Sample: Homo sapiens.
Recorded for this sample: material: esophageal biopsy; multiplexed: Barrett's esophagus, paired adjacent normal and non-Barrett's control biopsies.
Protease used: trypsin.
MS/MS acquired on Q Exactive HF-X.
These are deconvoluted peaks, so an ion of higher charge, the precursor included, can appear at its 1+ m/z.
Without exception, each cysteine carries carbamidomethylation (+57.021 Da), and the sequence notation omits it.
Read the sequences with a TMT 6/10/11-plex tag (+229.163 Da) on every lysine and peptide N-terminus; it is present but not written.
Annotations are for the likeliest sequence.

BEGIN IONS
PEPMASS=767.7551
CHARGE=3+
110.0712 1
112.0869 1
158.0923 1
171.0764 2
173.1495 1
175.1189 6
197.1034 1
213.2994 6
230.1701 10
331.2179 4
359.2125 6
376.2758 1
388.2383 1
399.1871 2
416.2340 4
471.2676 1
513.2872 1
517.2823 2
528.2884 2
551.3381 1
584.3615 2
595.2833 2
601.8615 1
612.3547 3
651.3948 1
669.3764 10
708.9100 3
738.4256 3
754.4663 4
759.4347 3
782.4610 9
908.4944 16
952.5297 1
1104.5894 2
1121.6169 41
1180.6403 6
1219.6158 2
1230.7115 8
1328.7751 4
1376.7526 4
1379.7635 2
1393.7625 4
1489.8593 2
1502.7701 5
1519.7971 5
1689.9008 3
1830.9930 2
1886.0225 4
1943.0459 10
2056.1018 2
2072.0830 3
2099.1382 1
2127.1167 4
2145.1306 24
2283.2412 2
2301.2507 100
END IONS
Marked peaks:
175.12 → y1
471.27 → y5
528.29 → y6
738.43 → y8
908.49 → y10
1121.62 → y12
1519.80 → y16
1689.90 → y18
1886.02 → y20
1943.05 → y21
359.21 → b1
416.23 → b2
513.29 → b3
612.35 → b4
669.38 → b5
782.46 → b6
952.53 → b8
1180.64 → b10
1393.76 → b12
1830.99 → b17
2056.10 → b20
158.09 → y1-NH3
1104.59 → y12-NH3
1219.62 → y13-NH3
1502.77 → y16-NH3
331.22 → a1
388.24 → a2
584.36 → a4
754.47 → a6
2301.25 → parent
171.08 → int P(ox)G
399.19 → int P(ox)GID
112.09 → imm(R-NH3)
230.17 → whole tag
Sequences that fit: {"EGPVGLP(ox)GIDGRP(ox)GPIGPAGAR": "moderate"}